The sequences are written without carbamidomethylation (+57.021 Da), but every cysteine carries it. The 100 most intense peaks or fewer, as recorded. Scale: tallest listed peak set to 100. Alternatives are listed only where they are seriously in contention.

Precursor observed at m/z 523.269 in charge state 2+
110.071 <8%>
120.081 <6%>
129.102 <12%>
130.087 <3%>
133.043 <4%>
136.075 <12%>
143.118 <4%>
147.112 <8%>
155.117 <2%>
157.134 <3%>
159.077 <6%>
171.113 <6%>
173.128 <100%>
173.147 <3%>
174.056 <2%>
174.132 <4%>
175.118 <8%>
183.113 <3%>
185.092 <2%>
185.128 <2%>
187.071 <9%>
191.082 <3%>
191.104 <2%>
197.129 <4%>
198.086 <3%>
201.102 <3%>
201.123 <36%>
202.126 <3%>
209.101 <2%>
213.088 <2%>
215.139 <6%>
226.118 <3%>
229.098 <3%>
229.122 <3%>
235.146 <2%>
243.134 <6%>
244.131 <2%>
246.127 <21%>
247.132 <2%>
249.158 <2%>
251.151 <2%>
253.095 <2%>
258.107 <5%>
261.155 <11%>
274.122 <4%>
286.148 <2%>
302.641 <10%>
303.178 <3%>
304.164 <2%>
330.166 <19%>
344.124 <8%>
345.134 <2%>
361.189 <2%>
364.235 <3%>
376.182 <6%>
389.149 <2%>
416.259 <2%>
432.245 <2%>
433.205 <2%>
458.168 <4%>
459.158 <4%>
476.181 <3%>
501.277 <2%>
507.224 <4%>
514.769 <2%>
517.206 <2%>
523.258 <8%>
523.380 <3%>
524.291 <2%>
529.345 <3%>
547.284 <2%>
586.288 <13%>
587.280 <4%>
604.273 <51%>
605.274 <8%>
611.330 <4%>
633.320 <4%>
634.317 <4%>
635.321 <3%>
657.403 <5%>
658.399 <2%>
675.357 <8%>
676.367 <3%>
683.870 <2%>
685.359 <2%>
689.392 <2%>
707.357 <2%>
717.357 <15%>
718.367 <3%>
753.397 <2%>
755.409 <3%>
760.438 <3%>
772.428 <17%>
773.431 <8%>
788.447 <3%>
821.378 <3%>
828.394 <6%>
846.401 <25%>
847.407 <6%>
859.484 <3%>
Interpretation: CLDQLIQR
Confidence: 0.90
Lower-ranked matches: -
Mods: only the fixed ones
Chemical formula: C43H76N14O14S
Calculated monoisotopic mass: 1044.5386 Da
Explained intensity: 13%
Measured neutral mass: 1044.523 Da
Order taken from the database: C1-L2
What each peak is:
- 175.12: y1 +R
- 303.18: y2 +Q
- 416.26: y3 +I
- 529.35: y4 +L
- 657.40: y5 +Q
- 772.43: y6 +D
- 274.12: b2 +CL
- 389.15: b3 +D
- 517.21: b4 +Q
- 286.15: y2-NH3
- 755.41: y6-NH3
- 133.04: a1
- 246.13: a2
- 514.77: prec-NH3 2+
- 247.13: a2 M+1
- 773.43: y6 M+1
Further peaks fit a co-eluting peptide: DAALATALGDK (2+, m/z 523.28): y1 147.11, b2 187.07, b3 258.11, y4 432.25, y8 788.45, y9 859.48

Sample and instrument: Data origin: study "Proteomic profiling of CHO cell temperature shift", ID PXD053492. Sample organism: Cricetulus griseus. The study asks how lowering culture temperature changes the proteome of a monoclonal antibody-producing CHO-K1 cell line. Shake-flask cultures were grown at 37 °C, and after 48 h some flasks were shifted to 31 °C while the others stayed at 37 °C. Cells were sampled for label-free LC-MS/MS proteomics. Experimental condition: strain: CHO-K1 (monoclonal antibody producing); material: cells; medium: SFM-II; treatment: 37 °C (no shift). The digest was prepared with trypsin. The instrument was Orbitrap Eclipse, and the fragmentation method was HCD.